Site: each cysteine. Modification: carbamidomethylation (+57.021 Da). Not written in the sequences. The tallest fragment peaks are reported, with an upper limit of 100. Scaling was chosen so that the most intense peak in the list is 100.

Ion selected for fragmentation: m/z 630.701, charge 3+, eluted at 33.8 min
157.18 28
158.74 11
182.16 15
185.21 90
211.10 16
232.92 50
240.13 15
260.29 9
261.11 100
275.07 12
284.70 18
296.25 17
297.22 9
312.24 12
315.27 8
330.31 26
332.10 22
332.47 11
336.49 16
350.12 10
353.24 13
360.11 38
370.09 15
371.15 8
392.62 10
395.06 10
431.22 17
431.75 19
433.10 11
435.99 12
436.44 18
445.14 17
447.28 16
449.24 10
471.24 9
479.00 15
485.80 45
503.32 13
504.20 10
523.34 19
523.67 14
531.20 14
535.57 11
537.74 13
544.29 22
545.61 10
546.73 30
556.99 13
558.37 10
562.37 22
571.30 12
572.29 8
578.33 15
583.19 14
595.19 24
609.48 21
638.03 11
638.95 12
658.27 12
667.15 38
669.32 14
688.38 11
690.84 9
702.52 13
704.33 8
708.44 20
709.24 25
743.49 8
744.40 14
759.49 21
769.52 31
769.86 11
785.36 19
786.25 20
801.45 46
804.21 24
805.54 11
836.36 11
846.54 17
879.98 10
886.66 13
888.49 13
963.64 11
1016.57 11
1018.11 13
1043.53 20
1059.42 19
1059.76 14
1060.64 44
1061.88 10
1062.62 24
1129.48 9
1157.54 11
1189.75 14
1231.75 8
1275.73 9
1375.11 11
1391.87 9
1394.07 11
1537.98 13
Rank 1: IAAPYVSKPAALFMAVLK
Certainty: 95%
Not ruled out: none found
Modifications: none; Molecular formula: C91H148N20O21S; Calculated monoisotopic mass: 1889.0849 Da; Backbone bonds with an ion: 9 of 17; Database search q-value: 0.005; Source protein: PROP1-like PPR domain-containing protein (CHLRE_06g298300v5, A0A2K3DQS0); Location: 216-233; Protein's organism: Chlamydomonas reinhardtii; Observed mass: 1889.081 Da
Fragment matches: 260.29 (y2); 708.44 (y6); 963.64 (y9); 1060.64 (y10); 531.20 (y10++); 595.19 (y11++); 1275.73 (y12); 1537.98 (y14); 769.52 (y14++); 185.21 (b2); 353.24 (b4); 702.52 (b7); 535.57 (b11++); 544.29 (y5-NH3); 157.18 (a2)

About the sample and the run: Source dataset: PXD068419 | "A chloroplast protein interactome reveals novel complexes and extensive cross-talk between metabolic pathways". The sample was sourced from Chlamydomonas reinhardtii. Conditions of this sample: material: cells; genotype: expressing Venus-3xFLAG-tagged chloroplast protein; treatment: anti-FLAG affinity purification; medium: TP medium, air bubbling, 150 umol photons m-2 s-1 light; extract: FLAG pull-down eluate, in-gel tryptic digest. The peptides come from proteins digested with trypsin. The instrument used was Orbitrap Fusion Lumos. Fragment tolerance: 0.5 m/z.